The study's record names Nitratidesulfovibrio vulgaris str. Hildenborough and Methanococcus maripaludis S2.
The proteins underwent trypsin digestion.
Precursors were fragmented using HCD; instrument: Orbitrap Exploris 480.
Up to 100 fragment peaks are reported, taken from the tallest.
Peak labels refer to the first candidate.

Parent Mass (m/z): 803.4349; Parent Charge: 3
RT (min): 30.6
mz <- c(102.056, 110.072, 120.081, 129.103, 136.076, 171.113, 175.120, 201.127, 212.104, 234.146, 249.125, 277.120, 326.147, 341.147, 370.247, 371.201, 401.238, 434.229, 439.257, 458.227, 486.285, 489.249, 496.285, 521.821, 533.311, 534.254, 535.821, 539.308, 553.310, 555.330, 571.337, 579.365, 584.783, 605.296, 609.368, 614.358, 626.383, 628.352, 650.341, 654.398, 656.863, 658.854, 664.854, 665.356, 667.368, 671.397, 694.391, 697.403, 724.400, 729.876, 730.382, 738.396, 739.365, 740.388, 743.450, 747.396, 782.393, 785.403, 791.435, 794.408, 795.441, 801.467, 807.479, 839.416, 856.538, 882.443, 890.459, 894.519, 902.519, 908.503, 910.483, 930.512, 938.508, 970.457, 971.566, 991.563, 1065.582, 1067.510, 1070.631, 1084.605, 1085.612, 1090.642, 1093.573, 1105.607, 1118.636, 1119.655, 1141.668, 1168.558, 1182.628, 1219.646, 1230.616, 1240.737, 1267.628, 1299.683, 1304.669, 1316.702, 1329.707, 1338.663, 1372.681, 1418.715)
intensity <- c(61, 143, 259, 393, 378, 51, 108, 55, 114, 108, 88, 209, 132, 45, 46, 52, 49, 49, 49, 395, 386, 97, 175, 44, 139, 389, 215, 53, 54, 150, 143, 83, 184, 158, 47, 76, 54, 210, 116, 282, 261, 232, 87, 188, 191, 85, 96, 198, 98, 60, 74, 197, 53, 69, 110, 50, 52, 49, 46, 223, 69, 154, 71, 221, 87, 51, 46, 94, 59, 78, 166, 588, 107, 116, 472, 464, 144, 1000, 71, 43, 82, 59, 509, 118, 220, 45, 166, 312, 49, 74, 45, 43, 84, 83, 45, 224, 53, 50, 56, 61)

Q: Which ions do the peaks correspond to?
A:
- 175.12: y1+
- 539.31: y5+
- 667.37: y7+
- 782.39: y8+
- 839.42: y9+
- 970.46: y10+
- 1067.51: y11+
- 534.25: y11++
- 1168.56: y12+
- 584.78: y12++
- 1267.63: y13+
- 1338.66: y14+
- 370.25: b4+
- 533.31: b5+
- 743.45: b7+
- 856.54: b8+
- 971.57: b9+
- 486.29: b9++
- 1070.63: b10+
- 535.82: b10++
- 1141.67: b11+
- 571.34: b11++
- 1240.74: b12+
- 671.40: b13++
- 650.34: y7-NH3+
- 439.26: internal PLID
- 609.37: internal PLIDVA
- 110.07: imm(H)
- 136.08: imm(Y)

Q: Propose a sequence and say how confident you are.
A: AGIKYPLIDVAVTPMGN[Deamidated]GAGHAVR, 99%

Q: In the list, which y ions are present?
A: y1, y5, y7, y8, y9, y10, y11, y12, y13 and y14.

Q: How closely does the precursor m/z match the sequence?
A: The theoretical value, m/z 803.4300, yields a relative error of +6.1 ppm.

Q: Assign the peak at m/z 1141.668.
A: mz=1141.668; ion=b11+; description=the first 11 residues (AGIKYPLIDVA), charge 1+

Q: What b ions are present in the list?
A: b4, b5, b7, b8, b9, b10, b11, b12 and b13.